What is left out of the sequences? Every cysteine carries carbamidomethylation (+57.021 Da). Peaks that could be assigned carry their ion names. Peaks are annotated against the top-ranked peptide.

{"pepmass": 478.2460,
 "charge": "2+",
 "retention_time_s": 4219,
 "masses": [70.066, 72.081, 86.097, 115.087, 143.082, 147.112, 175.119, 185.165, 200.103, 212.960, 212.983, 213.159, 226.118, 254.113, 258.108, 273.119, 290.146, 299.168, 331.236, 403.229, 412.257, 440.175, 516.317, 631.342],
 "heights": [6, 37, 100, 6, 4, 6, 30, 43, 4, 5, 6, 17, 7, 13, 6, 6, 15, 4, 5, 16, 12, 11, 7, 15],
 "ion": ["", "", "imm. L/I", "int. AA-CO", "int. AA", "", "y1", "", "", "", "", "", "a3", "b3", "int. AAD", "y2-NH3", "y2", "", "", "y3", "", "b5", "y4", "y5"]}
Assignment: [Gln->pyro-Glu]-QAAADLIDR
How sure: firm
Mods: cyclisation to pyroglutamate on the N-terminus
Elemental formula: C40H66N12O15
Precursor mass error: +0.4 ppm
Backbone bonds with an ion: 6 of 8
Order taken from the database: Q1-A3

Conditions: Organism: Microbacterium sp. LEw-1055. Proteins were subjected to digestion with trypsin. Instrument for these spectra: Q Exactive HF.